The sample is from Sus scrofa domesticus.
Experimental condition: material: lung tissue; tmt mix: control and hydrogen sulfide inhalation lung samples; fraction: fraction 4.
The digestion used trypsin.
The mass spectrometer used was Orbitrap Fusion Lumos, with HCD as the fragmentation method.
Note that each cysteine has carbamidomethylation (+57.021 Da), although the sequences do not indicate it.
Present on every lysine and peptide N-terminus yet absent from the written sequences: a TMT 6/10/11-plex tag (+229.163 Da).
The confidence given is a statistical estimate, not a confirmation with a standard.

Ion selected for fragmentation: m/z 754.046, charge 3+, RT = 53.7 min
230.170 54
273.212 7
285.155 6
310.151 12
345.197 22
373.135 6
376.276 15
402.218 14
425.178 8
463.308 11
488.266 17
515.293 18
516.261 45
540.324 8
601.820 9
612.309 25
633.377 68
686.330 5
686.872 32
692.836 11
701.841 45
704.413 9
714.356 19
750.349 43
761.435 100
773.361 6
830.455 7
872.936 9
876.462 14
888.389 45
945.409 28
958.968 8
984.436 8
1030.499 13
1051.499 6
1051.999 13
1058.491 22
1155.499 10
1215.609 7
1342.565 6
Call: DGNP(ox)GSDGLP(ox)GRDGAP(ox)GSK
Conf.: medium
Fragment ions: 761.435 -> y6 | 633.377 -> y4 | 230.170 -> cleaved tag | 888.389 -> b7 | 516.261 -> b3 | 750.349 -> b13^2+ | 686.872 -> y12^2+ | 945.409 -> b8 | 345.197 -> b1 | 1058.491 -> b9 | 488.266 -> a3 | 376.276 -> y1 | 876.462 -> y7 | 402.218 -> b2 | 1030.499 -> a9 | 692.836 -> b12^2+ | 463.308 -> y2 | 601.820 -> y10^2+ | 704.413 -> y5 | 872.936 -> y16^2+ | 373.135 -> internal-P(ox)GSD | 773.361 -> b6 | 686.330 -> b5